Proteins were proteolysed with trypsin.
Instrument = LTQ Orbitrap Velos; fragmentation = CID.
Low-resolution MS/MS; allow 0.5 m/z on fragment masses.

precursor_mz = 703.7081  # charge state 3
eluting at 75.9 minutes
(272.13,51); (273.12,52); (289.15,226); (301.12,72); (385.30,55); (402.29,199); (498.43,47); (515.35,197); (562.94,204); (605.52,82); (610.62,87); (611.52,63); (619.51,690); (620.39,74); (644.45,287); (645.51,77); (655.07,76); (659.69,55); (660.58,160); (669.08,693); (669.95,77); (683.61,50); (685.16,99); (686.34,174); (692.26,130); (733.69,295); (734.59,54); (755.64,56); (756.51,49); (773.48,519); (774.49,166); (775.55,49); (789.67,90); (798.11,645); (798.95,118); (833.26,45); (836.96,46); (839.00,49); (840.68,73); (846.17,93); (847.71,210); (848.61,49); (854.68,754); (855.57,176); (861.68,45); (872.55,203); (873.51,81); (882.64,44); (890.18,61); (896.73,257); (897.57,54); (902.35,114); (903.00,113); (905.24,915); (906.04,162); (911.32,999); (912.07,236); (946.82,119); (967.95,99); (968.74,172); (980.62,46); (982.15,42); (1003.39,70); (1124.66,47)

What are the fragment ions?
273.12 a(2), 289.15 y(2), 301.12 b(2), 385.30 y(3)-NH3, 402.29 y(3), 515.35 y(4), 562.94 b(10)(2+), 605.52 y(10)-H2O(2+), 619.51 b(11)(2+), 644.45 y(5), 645.51 y(5) 13C, 655.07 y(11)-H2O(2+), 669.08 b(12)(2+), 686.34 b(6), 733.69 b(13)(2+), 773.48 y(6), 774.49 y(6) 13C, 798.11 b(14)(2+), 847.71 y(15)(2+), 854.68 b(15)(2+), 872.55 y(7), 873.51 y(7) 13C, 905.24 y(16)(2+), 911.32 b(16)(2+), 967.95 b(17)(2+), 1124.66 b(10)

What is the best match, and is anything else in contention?
NWDGGRPVIELVEEILNR
Match probability: 0.99
Could also be: none found

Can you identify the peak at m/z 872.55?
At m/z 872.55 the ion is y(7), which denotes the last 7 residues (VEEILNR), charge 1+.